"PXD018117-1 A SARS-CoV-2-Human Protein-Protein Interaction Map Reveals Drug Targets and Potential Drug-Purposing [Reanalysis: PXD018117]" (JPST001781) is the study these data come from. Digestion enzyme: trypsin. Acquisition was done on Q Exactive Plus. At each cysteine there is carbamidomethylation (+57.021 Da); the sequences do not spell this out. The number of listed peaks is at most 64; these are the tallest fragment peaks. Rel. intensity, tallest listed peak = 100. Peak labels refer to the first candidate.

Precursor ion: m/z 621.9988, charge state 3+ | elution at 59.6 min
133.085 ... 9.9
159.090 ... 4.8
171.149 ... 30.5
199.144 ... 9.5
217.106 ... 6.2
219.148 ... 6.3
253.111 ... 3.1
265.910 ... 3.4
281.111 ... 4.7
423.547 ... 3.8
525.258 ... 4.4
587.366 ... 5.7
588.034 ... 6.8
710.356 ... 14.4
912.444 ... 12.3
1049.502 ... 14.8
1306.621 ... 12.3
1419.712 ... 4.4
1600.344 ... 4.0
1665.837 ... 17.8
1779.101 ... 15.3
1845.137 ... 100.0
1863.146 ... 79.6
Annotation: 912.44 (y8) | 1049.50 (y9) | 525.26 (y9++) | 1306.62 (y11) | 1419.71 (y12) | 710.36 (y12++) | 1665.84 (y14) | 199.14 (b2) | 171.15 (a2) | 159.09 (imm(W))
Sequence: VVFVLWAHGFELTSMK
Match probability: 0.90
PTMs: none
Chemical formula: C90H134N20O21S
Monoisotopic mass: 1862.9753 Da
Mass error: -0.4 ppm
Intensity explained: 33%
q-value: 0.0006